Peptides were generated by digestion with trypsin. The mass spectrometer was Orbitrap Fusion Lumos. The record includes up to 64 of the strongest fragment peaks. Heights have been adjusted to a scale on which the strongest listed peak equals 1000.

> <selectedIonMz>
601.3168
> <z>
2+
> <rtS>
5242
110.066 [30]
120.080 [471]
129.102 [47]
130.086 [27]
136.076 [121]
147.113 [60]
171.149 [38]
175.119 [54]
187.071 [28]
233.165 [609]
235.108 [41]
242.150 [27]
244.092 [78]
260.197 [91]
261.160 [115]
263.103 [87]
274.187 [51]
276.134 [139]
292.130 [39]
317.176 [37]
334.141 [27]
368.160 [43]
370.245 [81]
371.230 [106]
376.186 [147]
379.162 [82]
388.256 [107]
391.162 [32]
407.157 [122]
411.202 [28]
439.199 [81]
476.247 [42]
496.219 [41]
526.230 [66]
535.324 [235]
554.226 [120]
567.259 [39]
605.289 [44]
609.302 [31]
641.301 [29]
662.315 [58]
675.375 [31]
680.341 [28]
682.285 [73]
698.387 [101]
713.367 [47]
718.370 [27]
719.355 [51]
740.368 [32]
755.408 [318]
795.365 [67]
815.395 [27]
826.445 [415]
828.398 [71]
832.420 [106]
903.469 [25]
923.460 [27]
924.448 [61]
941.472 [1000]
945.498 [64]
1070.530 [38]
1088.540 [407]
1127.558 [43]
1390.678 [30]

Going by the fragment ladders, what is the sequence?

The precursor has m/z 601.3168 and charge 2+, which gives a neutral mass of 1200.619 Da.

y ions: C-terminus first, starting mass water plus a proton (19.018):
y1 147.113: +128.095 = K
y2 260.197: +113.084 = L/I
y3 388.256: +128.059 = Q
y4 535.324: +147.068 = F
y5 698.387: +163.063 = Y
y6 755.408: +57.021 = G
y7 826.445: +71.037 = A
y8 941.472: +115.027 = D
y9 1088.540: +147.068 = F
Final y -> MH+: 113.09 = L/I

We read the b series from the N-terminus, starting from a proton (1.007):
b2 261.160: +260.153 = perhaps F + L/I (order unknown)
b3 376.186: +115.026 = D

The assignment is IFDAGYFQLK, and calculation gives its mass as 1200.618 Da. Telling L from I takes more than these masses.

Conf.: very strong
Peak assignments: immonium F at 120.08, y1-H2O at 129.10, y1-NH3 at 130.09, immonium Y at 136.08, y1 at 147.11, int(DA) at 187.07, a2 at 233.17, int(FD-CO) at 235.11, int(QL) at 242.15, int(DAG) at 244.09, y2 at 260.20, b2 at 261.16, int(FD) at 263.10, int(FQ) at 276.13, int(AGY) at 292.13, int(FDA) at 334.14, int(GYF) at 368.16, y3-H2O at 370.25, y3-NH3 at 371.23, b3 at 376.19, y3 at 388.26, int(FDAG) at 391.16, int(DAGY) at 407.16, int(YFQ) at 439.20, int(GYFQ) at 496.22, y4 at 535.32, y5 at 698.39, y6 at 755.41, y7 at 826.45, y8-H2O at 923.46, y8-NH3 at 924.45, y8 at 941.47, y9-H2O at 1070.53, y9 at 1088.54